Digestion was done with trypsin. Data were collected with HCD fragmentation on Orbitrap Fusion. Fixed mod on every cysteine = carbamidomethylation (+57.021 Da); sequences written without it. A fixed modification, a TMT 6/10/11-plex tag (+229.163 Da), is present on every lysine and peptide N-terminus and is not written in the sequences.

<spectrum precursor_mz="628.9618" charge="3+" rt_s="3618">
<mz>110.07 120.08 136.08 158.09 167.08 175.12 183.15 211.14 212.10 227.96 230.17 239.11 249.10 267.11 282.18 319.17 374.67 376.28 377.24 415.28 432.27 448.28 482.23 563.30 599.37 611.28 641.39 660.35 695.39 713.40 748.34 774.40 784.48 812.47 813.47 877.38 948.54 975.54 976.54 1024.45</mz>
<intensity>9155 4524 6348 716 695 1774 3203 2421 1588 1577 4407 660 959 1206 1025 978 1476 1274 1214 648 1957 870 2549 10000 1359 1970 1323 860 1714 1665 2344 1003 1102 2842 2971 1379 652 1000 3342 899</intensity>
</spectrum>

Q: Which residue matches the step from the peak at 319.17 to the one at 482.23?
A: Observed difference: 163.06. Matching residue: tyrosine (Y). Residue mass: 163.06.

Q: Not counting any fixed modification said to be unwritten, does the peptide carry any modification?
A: Negative.

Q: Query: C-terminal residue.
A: R, that is, arginine.

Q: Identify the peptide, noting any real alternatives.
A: FADPNSFEHEYGSR (confidence 0.99)

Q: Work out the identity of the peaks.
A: 110.07 [imm. H]; 120.08 [imm. F]; 136.08 [imm. Y]; 158.09 [y1-NH3]; 175.12 [y1]; 212.10 [internal-PN]; 230.17 [tag ion]; 239.11 [internal-EH-CO]; 249.10 [internal-EH-H2O]; 267.11 [internal-EH]; 319.17 [y3]; 374.67 [y6²⁺]; 377.24 [b1]; 448.28 [b2]; 482.23 [y4]; 563.30 [b3]; 611.28 [y5]; 660.35 [b4]; 748.34 [y6]; 774.40 [b5]; 877.38 [y7]; 1024.45 [y8]

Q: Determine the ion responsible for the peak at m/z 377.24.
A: m/z 377.24 is assigned as b1, that is, the first residue (F), charge 1+.

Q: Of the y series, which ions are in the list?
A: y1, y3, y4, y5, y6, y7 and y8.